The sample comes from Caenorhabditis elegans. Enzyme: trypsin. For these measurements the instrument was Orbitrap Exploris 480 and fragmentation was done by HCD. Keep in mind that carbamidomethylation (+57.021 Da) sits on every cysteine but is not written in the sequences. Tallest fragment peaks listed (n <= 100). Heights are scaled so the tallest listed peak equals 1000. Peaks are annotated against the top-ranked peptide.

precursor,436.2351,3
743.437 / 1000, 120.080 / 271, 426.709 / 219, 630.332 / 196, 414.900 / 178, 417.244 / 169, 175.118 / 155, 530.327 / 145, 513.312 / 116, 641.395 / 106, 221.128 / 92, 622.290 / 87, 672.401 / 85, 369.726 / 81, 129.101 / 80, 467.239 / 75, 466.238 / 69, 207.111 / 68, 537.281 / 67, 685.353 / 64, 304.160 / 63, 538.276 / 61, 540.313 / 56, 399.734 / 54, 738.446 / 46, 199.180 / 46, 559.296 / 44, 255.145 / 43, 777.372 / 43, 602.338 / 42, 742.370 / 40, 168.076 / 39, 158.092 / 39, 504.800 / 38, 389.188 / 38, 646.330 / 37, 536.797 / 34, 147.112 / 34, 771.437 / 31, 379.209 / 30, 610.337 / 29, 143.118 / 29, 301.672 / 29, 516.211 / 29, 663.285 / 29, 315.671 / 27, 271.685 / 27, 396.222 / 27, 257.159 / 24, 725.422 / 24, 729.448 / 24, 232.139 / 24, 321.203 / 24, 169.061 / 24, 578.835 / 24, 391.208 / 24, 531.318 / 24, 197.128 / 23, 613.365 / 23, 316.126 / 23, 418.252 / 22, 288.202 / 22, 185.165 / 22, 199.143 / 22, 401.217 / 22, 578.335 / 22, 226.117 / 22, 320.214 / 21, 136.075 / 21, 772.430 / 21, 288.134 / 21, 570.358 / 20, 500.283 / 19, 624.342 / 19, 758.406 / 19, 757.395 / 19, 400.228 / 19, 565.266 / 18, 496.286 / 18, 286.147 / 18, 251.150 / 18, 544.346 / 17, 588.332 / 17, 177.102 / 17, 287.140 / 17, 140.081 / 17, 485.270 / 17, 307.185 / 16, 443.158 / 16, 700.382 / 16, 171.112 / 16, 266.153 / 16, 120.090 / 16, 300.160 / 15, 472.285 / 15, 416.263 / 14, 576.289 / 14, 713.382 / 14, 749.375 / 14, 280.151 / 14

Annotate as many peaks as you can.
175.118 is y1, 304.160 is y2, 417.244 is y3, 530.327 is y4, 536.797 is y9^2, 610.337 is y10^2, 391.208 is b3, 559.296 is b5, 280.151 is b5^2, 630.332 is b6, 315.671 is b6^2, 777.372 is b7, 389.188 is b7^2, 158.092 is y1-NH3, 286.147 is y2-H2O, 613.365 is y5-CH4SO, 401.217 is y7-H2O^2, 504.800 is y9-CH4SO^2, 578.335 is y10-CH4SO^2, 207.111 is a2, 602.338 is a6, 749.375 is a7, 414.900 is prec-CH4SO^3, 120.080 is imm F, 578.835 is y10-CH4SO^2+i

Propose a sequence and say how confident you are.
SFRPAAM[Oxidation]IIER, probability 0.99

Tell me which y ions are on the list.
y1, y2, y3, y4, y9 and y10.

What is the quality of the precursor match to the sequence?
From the calculated m/z, 436.2361, an error of -2.2 ppm follows.

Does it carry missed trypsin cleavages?
It has none.